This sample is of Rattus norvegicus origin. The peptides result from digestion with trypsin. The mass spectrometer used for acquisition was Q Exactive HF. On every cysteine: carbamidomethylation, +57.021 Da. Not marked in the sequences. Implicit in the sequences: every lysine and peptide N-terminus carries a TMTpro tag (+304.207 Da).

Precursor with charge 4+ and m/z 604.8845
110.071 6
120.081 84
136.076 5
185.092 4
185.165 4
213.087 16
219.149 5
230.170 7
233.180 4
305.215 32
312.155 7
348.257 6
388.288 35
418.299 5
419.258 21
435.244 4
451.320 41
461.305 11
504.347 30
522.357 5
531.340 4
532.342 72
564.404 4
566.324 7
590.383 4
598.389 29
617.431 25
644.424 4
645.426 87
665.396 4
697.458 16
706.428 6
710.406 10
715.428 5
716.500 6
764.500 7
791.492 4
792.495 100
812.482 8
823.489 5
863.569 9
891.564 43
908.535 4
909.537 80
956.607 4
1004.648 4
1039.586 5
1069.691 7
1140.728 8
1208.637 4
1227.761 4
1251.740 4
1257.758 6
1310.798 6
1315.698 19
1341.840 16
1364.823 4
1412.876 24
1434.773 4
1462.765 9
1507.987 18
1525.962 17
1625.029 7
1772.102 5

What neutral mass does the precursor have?
Neutral mass: 2415.509 Da; formula: (m/z − 1.00728) × 4.

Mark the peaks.
* 451.320 = y1
* 598.389 = y2
* 697.458 = y3
* 812.482 = y4
* 909.537 = y5
* 1341.840 = y6
* 1412.876 = y7
* 1525.962 = y8
* 1625.029 = y9
* 1772.102 = y10
* 419.258 = b1
* 532.342 = b2
* 645.426 = b3
* 792.495 = b4
* 891.564 = b5
* 1004.648 = b6
* 1507.987 = b8
* 504.347 = a2
* 617.431 = a3
* 764.500 = a4
* 863.569 = a5
* 185.092 = int(PD-CO)
* 213.087 = int(PD)
* 312.155 = int(PDV)
* 716.500 = int(VIAK)
* 120.081 = immonium F
* 305.215 = whole tag

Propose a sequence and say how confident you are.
{"NILFVIAKPDVFK": 0.99}

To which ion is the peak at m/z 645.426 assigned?
The peak at m/z 645.426 comes from b3, that is, the first 3 residues (NIL), charge 1+.